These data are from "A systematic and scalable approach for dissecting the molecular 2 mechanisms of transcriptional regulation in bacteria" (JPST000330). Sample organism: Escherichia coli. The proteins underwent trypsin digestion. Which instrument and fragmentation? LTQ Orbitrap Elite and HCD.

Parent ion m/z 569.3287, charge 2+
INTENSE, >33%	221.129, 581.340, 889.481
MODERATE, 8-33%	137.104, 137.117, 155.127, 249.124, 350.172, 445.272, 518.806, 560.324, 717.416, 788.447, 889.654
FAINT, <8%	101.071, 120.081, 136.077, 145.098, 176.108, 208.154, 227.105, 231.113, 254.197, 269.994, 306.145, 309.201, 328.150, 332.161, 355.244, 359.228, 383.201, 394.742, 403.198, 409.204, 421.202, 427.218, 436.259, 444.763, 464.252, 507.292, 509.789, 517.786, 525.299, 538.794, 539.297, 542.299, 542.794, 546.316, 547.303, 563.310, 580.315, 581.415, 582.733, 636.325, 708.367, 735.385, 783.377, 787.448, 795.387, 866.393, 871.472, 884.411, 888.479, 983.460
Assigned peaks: 155.127 [y1 +K(+8)], 254.197 [y2 +V], 355.244 [y3 +T], 581.340 [y5 +PE], 359.228 [y6 2+ +K(+8)], 445.272 [y8 2+ +TA], 518.806 [y9 2+ +F], 249.124 [b2 +TF], 350.172 [b3 +T], 137.117 [y1-H2O], 231.113 [b2-H2O], 332.161 [b3-H2O], 403.198 [b4-H2O], 383.201 [b7-H2O 2+], 221.129 [a2], 560.324 [parent-H2O 2+], 208.154 [internal AK(+8)], 227.105 [internal PE], 309.201 [internal TAK(+8)], 328.150 [internal PET], 427.218 [internal PETV], 120.081 [immonium F]
Proposed peptide: TFTAK(+8)PETVK(+8) - 0.99
Modifications: a heavy SILAC label on K5 and a heavy SILAC label on K10
Elemental formula: C39[13C]12H84N8[15N]4O16
Mass error: +1.4 ppm
Share of listed intensity explained: 65%
Bonds covered: 8 of 9
Source protein: Large ribosomal subunit protein uL13 (rplM, P0AA12)
Position in protein: 3-12
Order not shown by the fragments: P6-E7